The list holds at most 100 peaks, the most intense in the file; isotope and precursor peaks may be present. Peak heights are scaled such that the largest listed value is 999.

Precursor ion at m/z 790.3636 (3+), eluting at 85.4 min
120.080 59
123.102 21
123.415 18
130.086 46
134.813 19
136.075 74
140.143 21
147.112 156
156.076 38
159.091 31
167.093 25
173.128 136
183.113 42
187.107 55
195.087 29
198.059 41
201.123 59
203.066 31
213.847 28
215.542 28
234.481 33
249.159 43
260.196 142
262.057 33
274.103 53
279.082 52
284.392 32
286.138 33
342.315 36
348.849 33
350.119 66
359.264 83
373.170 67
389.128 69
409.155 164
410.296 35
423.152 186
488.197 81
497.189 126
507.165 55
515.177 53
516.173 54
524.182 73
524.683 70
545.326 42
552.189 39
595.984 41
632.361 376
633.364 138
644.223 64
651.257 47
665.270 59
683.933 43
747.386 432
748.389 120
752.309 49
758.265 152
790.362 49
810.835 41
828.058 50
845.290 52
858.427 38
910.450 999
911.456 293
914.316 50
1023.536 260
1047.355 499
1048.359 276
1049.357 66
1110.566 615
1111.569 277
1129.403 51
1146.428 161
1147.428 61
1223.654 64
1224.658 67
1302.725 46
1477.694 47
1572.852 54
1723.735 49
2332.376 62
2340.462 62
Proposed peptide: M[Oxidation]MAFM[Oxidation]NSSDVLSLYDSGEVIK (prob. 65%); or MM[Oxidation]AFM[Oxidation]NSSDVLSLYDSGEVIK (prob. 30%)
Too few site-determining ions to place the modification firmly.
Source protein: Tellurite resistance TerB (THSYN_05220, A0A2K8U4S7)
Protein's organism: Candidatus Thiodictyon
Observed mass: 2368.069 Da
Labelled peaks, assuming the first: 120.080: imm(F) | 130.086: y1-NH3 | 136.075: imm(Y) | 147.112: y1 | 173.128: int LS-CO | 183.113: int LS-H2O | 201.123: int LS | 203.066: int SD | 260.196: y2 | 274.103: int SGE | 279.082: b2 | 286.138: int GEV | 350.119: b3 | 359.264: y3 | 373.170: int SGEV | 389.128: int DSGE | 409.155: int FM[Oxidation]N | 423.152: int YDSG | 497.189: b4 | 545.326: y5 | 632.361: y6 | 633.364: y6 isotope | 644.223: b5 | 747.386: y7 | 748.389: y7 isotope | 758.265: b6 | 790.362: p 3+ | 845.290: b7 | 910.450: y8 | 911.456: y8 isotope | 914.316: b8-H2O | 1023.536: y9 | 1047.355: b9 | 1048.359: b9 isotope | 1049.357: b9 2nd isotope | 1110.566: y10 | 1111.569: y10 isotope | 1129.403: b10-NH3 | 1146.428: b10 | 1147.428: b10 isotope | 1223.654: y11 | 1224.658: y11 isotope

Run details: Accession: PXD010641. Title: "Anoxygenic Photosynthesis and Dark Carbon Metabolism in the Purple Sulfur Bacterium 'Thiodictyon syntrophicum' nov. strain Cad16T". Source species: Candidatus Thiodictyon syntrophicum str. Cad16. Sample conditions: strain: Cad16T; genome: GCA_002813775.1; material: cells from in situ dialysis bag culture; medium: autotrophic Pfennig's medium II; setting: Lake Cadagno chemocline, in situ. The digesting enzyme was trypsin. Recorded with HCD fragmentation (instrument: Q Exactive).